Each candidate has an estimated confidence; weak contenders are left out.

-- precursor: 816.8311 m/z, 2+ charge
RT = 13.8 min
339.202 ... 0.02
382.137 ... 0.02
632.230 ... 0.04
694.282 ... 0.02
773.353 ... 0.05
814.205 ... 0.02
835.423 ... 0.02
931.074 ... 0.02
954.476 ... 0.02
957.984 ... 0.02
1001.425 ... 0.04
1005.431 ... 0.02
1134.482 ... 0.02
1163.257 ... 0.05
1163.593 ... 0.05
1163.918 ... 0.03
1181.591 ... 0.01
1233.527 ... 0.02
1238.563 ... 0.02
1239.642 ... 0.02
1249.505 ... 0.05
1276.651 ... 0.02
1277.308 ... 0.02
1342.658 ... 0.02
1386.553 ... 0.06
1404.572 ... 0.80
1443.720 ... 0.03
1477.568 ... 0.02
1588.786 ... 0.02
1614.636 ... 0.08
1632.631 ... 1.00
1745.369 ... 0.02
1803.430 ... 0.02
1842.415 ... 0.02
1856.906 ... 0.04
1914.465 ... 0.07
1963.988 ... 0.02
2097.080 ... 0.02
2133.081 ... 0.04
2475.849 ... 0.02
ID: [+42.0106]-ADPRQEFDTMEDH 90%
Modifications: acetylation on the N-terminus; Theoretical neutral mass: 1631.6522 Da; Intensity explained: 36%; Cleavages seen: 3 of 12; Source protein: Microtubule-associated protein tau (Mapt, P10637); Location: 2-14; Precursor neutral mass: 1631.648 Da
Fragment matches:
382.137: y3-H2O
632.230: y5
694.282: y11-NH3²⁺
773.353: internal PRQEFD
1001.425: b8
1386.553: y11-H2O
1404.572: y11
1477.568: b12

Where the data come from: The analysed material came from Mus musculus. The experiment did not involve protease digestion of the sample. Tandem mass spectra were obtained on timsTOF Pro.